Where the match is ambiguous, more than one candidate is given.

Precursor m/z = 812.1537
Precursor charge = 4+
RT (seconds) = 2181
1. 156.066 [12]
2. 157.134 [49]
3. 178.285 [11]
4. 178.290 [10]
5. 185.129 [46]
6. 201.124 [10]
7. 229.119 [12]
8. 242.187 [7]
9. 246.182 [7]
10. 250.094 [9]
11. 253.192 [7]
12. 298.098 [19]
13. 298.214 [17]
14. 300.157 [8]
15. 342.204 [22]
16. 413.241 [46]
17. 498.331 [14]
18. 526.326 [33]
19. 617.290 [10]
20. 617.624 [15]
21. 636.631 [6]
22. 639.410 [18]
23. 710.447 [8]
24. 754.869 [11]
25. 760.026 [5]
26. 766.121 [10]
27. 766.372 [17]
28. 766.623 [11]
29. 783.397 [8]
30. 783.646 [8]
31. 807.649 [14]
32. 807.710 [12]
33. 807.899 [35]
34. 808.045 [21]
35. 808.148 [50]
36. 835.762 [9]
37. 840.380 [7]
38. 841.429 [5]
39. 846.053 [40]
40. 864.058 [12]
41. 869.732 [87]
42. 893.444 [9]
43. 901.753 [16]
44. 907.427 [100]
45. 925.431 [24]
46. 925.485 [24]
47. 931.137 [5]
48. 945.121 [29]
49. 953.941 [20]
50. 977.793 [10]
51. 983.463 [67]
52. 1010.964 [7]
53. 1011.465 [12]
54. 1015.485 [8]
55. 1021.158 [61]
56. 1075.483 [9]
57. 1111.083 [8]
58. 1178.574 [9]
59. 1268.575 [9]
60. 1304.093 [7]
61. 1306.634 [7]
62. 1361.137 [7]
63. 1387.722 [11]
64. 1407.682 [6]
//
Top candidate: ALLDILADE(+14.02)KENGPEDTTQDDDMKQSIVK
How sure: low, 50%
Other contenders: ALLDILAD(+14.02)EKENGPEDTTQDDDMKQSIVK - very low, 20%; ALLDILADEKE(+14.02)NGPEDTTQDDDMKQSIVK - very low, 10%; ALLDILADEK(+14.02)ENGPEDTTQDDDMKQSIVK - very low, 10%
Localization is not certain.
Species: Escherichia coli
Fragment annotation (top candidate): {"157.134": "a2", "185.129": "b2", "201.124": "int SI", "229.119": "int LD", "246.182": "y2", "298.214": "b3", "300.157": "int LAD", "342.204": "int LLD", "413.241": "b4", "498.331": "a5", "526.326": "b5", "617.290": "y16^3+", "617.624": "y16^3+ isotope", "639.410": "b6", "710.447": "b7", "754.869": "y13^2+", "760.026": "y20^3+", "766.121": "y27^4+", "766.372": "y27^4+ isotope", "766.623": "y27^4+ 2nd isotope", "807.649": "parent-H2O^4+", "807.710": "y21^3+", "807.899": "parent-NH3^4+", "808.045": "y21^3+ isotope", "808.148": "parent-NH3^4+ isotope", "846.053": "y22^3+", "869.732": "y23^3+", "907.427": "y24^3+", "925.431": "y16^2+", "945.121": "y25^3+", "953.941": "y17^2+", "983.463": "y26^3+", "1010.964": "y18^2+", "1011.465": "y18^2+ isotope", "1021.158": "y27^3+", "1075.483": "y19^2+", "1178.574": "y10", "1268.575": "y22^2+", "1304.093": "y23^2+", "1306.634": "y11", "1407.682": "y12"}

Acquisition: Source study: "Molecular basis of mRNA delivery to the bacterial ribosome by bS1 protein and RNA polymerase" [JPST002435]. The sample was prepared from Escherichia coli. The sample: fraction: peptide SEC fraction 6. Digest: trypsin. Run on Orbitrap Fusion Lumos, fragmented with HCD.